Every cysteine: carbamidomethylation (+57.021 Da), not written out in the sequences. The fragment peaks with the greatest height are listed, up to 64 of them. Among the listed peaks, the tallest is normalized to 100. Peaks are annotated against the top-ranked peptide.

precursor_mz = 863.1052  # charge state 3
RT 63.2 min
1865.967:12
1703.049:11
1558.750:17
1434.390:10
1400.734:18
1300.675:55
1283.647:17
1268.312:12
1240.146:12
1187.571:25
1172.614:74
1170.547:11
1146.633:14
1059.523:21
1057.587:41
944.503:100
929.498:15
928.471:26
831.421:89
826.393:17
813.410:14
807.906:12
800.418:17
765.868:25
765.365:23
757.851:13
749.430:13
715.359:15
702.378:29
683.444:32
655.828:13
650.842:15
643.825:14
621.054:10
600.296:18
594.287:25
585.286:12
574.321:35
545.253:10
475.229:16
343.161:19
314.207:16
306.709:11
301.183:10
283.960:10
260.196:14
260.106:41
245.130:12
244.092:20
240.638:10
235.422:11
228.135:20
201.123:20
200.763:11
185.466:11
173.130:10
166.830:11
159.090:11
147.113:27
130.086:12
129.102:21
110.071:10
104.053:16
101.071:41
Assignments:
ion	m/z
imm Q	101.071
imm M	104.053
y1-H2O	129.102
y1-NH3	130.086
y1	147.113
int(SL-CO)	173.130
int(SL)	201.123
int(QV)	228.135
int(QD)	244.092
int(QM)	260.106
y2	260.196
y3-NH3	314.207
int(VQD)	343.161
y5	574.321
b10-H2O^2	585.286
b10^2	594.287
b5	600.296
b11^2	643.825
y11^2	650.842
y6	702.378
b13^2	765.365
b13^2 13C	765.868
b7	800.418
y7-H2O	813.410
y7	831.421
b8	928.471
y8	944.503
y9	1057.587
b9	1059.523
b10-NH3	1170.547
y10	1172.614
b10	1187.571
y11-NH3	1283.647
y11	1300.675
Sequences that fit: {"VNKEESLQMQVQDILEQNEALK as its M+1 isotope": "very likely, 90%"}
Chemical formula: C109H184N30O40S
Cleavages seen: 14 of 21
Organism: Homo sapiens
Measured neutral mass: 2586.294 Da (M+1 peak)

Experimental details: The specimen is from Homo sapiens. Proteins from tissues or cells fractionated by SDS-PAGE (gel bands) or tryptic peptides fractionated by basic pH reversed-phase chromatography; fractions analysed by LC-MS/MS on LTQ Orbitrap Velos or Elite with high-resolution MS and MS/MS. Conditions of this sample: clinical group: histologically normal; time: adult; material: retina; extract: SDS-PAGE gel protein fractionation; method: gel fractionation, LTQ Orbitrap Velos; fraction: 06. Protease used: trypsin. Fragmentation mode: HCD.